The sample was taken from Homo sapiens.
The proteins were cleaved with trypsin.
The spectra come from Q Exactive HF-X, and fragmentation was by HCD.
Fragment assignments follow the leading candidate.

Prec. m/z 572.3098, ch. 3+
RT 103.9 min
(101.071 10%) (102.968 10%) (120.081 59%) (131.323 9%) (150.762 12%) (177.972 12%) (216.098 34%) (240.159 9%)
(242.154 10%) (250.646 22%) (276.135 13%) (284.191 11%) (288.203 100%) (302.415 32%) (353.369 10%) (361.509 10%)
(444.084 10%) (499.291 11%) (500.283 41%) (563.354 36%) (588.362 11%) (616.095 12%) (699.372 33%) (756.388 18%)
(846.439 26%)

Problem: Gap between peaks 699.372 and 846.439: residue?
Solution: The residue matching the gap of 147.067 is phenylalanine (F), residue mass 147.068.

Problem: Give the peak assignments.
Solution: {"288.203": "y2", "120.081": "imm. F", "500.283": "y4", "216.098": "b2", "699.372": "y6", "846.439": "y7", "250.646": "y4++", "756.388": "b7", "276.135": "FQ internal", "499.291": "b5", "101.071": "imm. Q"}

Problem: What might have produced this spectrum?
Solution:
#1 SQLGLQELFQAPDLR | confident, 99%

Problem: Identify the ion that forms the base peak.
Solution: m/z: 288.203 | Ion: y2 | Description: the last 2 residues (LR), charge 1+

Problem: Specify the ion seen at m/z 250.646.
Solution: m/z: 250.646 | Ion: y4++ | Description: the last 4 residues (PDLR), charge 2+